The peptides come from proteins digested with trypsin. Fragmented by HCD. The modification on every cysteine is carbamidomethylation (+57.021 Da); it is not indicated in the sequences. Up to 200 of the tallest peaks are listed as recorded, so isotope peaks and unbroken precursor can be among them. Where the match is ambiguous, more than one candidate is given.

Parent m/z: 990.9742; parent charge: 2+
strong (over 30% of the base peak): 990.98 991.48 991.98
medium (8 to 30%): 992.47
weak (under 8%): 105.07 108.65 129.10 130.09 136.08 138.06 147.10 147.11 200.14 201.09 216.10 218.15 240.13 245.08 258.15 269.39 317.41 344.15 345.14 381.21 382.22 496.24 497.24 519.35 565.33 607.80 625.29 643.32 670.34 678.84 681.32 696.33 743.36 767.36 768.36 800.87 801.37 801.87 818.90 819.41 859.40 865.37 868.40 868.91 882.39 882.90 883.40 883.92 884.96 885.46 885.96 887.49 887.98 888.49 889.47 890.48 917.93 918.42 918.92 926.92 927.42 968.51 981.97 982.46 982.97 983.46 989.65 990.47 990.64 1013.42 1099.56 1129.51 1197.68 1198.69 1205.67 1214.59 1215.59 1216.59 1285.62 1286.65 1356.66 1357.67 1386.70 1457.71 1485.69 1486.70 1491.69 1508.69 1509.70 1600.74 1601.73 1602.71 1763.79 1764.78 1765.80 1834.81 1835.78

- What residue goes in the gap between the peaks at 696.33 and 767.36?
  The distance between the peaks is 71.03, which fits the residue mass of alanine (A), 71.04.

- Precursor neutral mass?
  It is 1979.934 Da, since (m/z − 1.00728) × 2 gives that value.

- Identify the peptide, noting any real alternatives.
  SQEKPREIMDAAEDYAK
Reliability: 0.99

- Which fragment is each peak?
  147.11	y1
218.15	y2
381.21	y3
496.24	y4
625.29	y5
696.33	y6
767.36	y7
882.39	y8
1013.42	y9
1508.69	y13
818.90	y14(2+)
216.10	b2
345.14	b3
968.51	b8
1099.56	b9
1214.59	b10
607.80	b10(2+)
1285.62	b11
643.32	b11(2+)
1356.66	b12
678.84	b12(2+)
1485.69	b13
743.36	b13(2+)
1600.74	b14
800.87	b14(2+)
1763.79	b15
1834.81	b16
917.93	b16(2+)
129.10	y1-H2O
130.09	y1-NH3
200.14	y2-H2O
865.37	y8-NH3
1491.69	y13-NH3
1457.71	a13
981.97	precursor-H2O(2+)
990.98	precursor(2+)
201.09	int. AE
240.13	int. EK-H2O
245.08	int. ED
258.15	int. EK
136.08	imm Y
382.22	y3 isotope
497.24	y4 isotope
768.36	y7 isotope
801.37	b14(2+) isotope
801.87	b14(2+) 2nd isotope
819.41	y14(2+) isotope
883.40	y8 isotope
918.42	b16(2+) isotope
918.92	b16(2+) 2nd isotope
982.46	precursor-H2O(2+) isotope
982.97	precursor-H2O(2+) 2nd isotope
991.48	precursor(2+) isotope
991.98	precursor(2+) 2nd isotope
992.47	precursor(2+) 3rd isotope
1215.59	b10 isotope
1216.59	b10 2nd isotope
1357.67	b12 isotope
1486.70	b13 isotope
1509.70	y13 isotope
1601.73	b14 isotope
1764.78	b15 isotope

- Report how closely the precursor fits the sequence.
  Calculated m/z: 990.9702; error: +4.0 ppm.

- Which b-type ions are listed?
  b2, b3, b8, b9, b10, b11, b12, b13, b14, b15 and b16.

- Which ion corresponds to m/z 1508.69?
  Ion y13 is the peak at m/z 1508.69: the last 13 residues (PREIMDAAEDYAK), charge 1+.

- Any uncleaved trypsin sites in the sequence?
  Yes; the enzyme missed 1, after R6.